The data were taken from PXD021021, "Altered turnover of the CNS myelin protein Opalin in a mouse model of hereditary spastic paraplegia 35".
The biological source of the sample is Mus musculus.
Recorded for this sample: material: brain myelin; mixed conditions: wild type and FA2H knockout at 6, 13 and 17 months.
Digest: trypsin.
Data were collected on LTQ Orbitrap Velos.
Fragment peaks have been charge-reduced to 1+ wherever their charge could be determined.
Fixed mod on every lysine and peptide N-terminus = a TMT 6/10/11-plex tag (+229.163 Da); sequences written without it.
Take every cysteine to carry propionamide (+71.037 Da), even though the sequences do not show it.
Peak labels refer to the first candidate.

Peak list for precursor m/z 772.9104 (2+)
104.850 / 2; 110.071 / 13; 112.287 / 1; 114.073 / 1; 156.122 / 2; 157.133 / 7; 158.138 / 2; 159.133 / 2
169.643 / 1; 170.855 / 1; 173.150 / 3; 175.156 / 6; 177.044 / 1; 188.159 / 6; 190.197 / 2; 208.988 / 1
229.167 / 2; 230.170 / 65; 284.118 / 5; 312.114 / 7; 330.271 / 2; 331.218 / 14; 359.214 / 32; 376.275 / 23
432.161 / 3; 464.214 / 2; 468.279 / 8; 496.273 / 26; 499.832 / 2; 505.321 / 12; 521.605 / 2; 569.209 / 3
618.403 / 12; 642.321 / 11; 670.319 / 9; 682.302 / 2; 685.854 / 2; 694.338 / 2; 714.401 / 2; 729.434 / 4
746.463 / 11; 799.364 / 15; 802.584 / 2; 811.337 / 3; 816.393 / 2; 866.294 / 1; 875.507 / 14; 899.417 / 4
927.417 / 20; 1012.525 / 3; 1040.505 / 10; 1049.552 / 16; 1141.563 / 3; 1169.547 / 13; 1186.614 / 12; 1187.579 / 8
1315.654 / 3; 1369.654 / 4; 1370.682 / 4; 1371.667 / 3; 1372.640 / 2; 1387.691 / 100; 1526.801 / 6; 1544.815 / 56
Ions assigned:
110.071: imm H
230.170: tag ion
284.118: int(HC-CO)
312.114: int(HC)
331.218: a1
359.214: b1
376.275: y1
464.214: b5 2+
468.279: a2
496.273: b2
505.321: y2
618.403: y3
642.321: a3
670.319: b3
729.434: y4-NH3
746.463: y4
799.364: b4
875.507: y5
927.417: b5
1040.505: b6
1049.552: y6
1169.547: b7
1186.614: y7
1544.815: parent
Best candidate: EHCEQLEK
Conf.: 99%
Alternatives: nothing close
Calculated monoisotopic mass: 1543.8070 Da | Precursor mass error: -0.5 ppm | Backbone bonds with an ion: 7 of 7 | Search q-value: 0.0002 | Precursor neutral mass: 1543.806 Da | Order not fixed by the main ion series: none